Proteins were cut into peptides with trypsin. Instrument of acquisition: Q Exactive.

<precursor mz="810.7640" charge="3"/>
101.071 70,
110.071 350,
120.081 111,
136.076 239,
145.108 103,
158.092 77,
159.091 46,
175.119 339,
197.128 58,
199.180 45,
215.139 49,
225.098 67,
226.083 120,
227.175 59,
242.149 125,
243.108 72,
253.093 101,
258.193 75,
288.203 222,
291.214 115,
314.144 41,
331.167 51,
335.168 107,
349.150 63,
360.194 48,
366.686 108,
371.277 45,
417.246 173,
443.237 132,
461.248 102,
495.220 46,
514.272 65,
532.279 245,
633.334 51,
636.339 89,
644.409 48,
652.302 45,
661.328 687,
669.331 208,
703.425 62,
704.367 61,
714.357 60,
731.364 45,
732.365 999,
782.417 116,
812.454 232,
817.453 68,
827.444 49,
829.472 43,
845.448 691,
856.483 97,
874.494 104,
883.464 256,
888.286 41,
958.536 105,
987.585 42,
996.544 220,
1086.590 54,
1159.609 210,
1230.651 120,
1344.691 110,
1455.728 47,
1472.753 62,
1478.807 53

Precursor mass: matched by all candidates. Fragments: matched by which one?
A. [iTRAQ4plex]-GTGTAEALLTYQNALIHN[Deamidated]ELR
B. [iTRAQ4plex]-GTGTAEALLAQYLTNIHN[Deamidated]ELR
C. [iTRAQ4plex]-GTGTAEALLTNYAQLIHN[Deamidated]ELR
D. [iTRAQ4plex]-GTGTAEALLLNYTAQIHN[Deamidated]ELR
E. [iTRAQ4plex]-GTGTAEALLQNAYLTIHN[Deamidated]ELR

E fits best.

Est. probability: 0.85
Interpreted peaks:
- 101.071: imm Q
- 110.071: imm H
- 136.076: imm Y
- 145.108: whole tag
- 158.092: y1-NH3
- 175.119: y1
- 197.128: LT-H2O internal
- 199.180: LL-CO internal
- 215.139: LT internal
- 225.098: HN[Deamidated]-CO internal
- 227.175: LL internal
- 242.149: LQ internal
- 243.108: QN internal
- 253.093: HN[Deamidated] internal
- 288.203: y2
- 314.144: QNA internal
- 335.168: y5(2+)
- 349.150: NAY internal
- 417.246: y3
- 443.237: b4-H2O
- 461.248: b4
- 495.220: IHN[Deamidated]E internal
- 514.272: b5-H2O
- 633.334: a6
- 652.302: y5-NH3
- 661.328: b6
- 669.331: y5
- 704.367: a7
- 714.357: b7-H2O
- 732.365: b7
- 782.417: y6
- 817.453: a8
- 827.444: b8-H2O
- 845.448: b8
- 883.464: y7
- 958.536: b9
- 996.544: y8
- 1086.590: b10
- 1159.609: y9
- 1230.651: y10
- 1344.691: y11
- 1455.728: y12-NH3
- 1472.753: y12